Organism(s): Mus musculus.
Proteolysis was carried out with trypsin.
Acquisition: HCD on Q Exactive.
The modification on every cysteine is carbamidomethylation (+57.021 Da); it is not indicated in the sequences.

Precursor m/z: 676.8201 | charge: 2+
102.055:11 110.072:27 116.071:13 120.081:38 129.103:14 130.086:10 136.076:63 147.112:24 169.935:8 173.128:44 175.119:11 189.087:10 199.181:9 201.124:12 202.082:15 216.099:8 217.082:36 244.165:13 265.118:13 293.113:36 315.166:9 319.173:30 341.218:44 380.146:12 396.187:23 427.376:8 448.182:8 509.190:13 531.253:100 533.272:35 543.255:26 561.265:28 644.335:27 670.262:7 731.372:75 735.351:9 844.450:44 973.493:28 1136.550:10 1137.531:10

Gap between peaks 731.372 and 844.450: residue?
Between the peaks lies a gap of 113.078, matching leucine or isoleucine (L/I), for which the residue mass is 113.084.

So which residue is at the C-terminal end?
Arginine, symbol R.

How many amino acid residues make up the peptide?
Its length is 12 residues.

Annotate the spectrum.
175.12,y1 +R
319.17,y3 +SG
531.25,y5 +PD
644.34,y6 +I
731.37,y7 +S
844.45,y8 +L
973.49,y9 +E
1136.55,y10 +Y
217.08,b2 +SE
380.15,b3 +Y
509.19,b4 +E
189.09,a2
173.13,internal LS-CO
201.12,internal LS
265.12,internal EY-CO
293.11,internal EY
102.06,imm. E
136.08,imm. Y

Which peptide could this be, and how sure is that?
SEYELSIPDSGR 99%

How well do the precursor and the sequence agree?
Since the calculated m/z is 676.8201, the error works out to +0.1 ppm.

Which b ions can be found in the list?
b2, b3 and b4.

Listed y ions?
y1, y3, y5, y6, y7, y8, y9 and y10.

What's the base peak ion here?
Ion y5 is the peak at m/z 531.253: the last 5 residues (PDSGR), charge 1+.